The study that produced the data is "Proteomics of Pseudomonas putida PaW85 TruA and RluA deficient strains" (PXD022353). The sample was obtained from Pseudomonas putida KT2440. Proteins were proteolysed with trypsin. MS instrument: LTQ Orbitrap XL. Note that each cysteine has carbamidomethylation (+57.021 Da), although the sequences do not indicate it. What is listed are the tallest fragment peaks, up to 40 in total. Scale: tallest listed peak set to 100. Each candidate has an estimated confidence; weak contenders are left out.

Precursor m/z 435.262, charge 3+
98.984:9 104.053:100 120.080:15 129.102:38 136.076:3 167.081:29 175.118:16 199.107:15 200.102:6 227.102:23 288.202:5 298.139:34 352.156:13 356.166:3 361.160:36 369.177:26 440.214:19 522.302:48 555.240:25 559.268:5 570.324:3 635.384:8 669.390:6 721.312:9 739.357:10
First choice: AQLKEVLSFLR (firm, 99%)
Mods: none
Chemical formula: C60H102N16O16
Theoretical neutral mass: 1302.7660 Da
Cleavages seen: 6 of 10
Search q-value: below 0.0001
Source protein: NADH-quinone oxidoreductase subunit C/D (nuoC, Q88FH5)
Position in protein: 49-59
Precursor neutral mass: 1302.764 Da
Labelled peaks: {"120.080": "immonium F", "175.118": "y1", "200.102": "b2", "288.202": "y2", "522.302": "y4", "570.324": "b5", "635.384": "y5", "669.390": "b6"}